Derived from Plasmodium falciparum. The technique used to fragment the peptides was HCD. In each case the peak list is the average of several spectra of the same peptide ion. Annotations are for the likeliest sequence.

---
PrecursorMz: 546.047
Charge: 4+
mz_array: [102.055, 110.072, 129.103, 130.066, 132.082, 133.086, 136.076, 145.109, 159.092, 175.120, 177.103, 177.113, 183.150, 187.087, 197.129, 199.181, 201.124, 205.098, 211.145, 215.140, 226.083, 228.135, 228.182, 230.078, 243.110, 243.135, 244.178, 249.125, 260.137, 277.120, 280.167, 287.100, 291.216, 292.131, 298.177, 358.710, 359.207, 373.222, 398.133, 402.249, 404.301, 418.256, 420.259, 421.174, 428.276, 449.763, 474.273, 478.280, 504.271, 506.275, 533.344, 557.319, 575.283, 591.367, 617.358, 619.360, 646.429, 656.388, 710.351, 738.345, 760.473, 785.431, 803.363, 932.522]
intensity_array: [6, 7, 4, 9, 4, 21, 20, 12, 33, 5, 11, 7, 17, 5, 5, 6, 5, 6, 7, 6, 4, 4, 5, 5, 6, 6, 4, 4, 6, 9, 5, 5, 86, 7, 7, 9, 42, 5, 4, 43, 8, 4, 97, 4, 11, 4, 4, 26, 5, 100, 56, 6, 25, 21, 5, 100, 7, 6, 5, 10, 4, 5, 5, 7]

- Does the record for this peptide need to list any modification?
  The answer is yes: an iTRAQ 4-plex tag on the N-terminus and an iTRAQ 4-plex tag on K17.

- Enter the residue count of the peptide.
  Peptide length = 17 residues.

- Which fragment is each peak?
  y1 (291.216), y2 (420.259), y3 (533.344), y4 (646.429), y5 (760.473), y7 (932.522), b1 (244.178), b2 (359.207), b3 (506.275), b4 (619.360), y2-H2O (402.249), a3 (478.280), a4 (591.367), internal GF-CO (177.103), internal IP-CO (183.150), internal IS (201.124), internal GF (205.098), internal IP (211.145), internal IE-CO (215.140), internal NL (228.135), internal DN (230.078), internal IE (243.135), internal FE-CO (249.125), internal FE (277.120), internal PIS-H2O (280.167), internal GDN (287.100), internal SGF (292.131), internal PIS (298.177), internal SGFE (421.174), imm E (102.055), tag ion (145.109)

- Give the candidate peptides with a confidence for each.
  [iTRAQ4plex]-VDFIPISGFEGDNLIEK[iTRAQ4plex]
Match confidence: 0.99
Alternatives: none

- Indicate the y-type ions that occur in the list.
  y1, y2, y3, y4, y5 and y7.

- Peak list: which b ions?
  b1, b2, b3 and b4.

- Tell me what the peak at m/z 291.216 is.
  Peak m/z 291.216 -> y1: the last residue (K), charge 1+.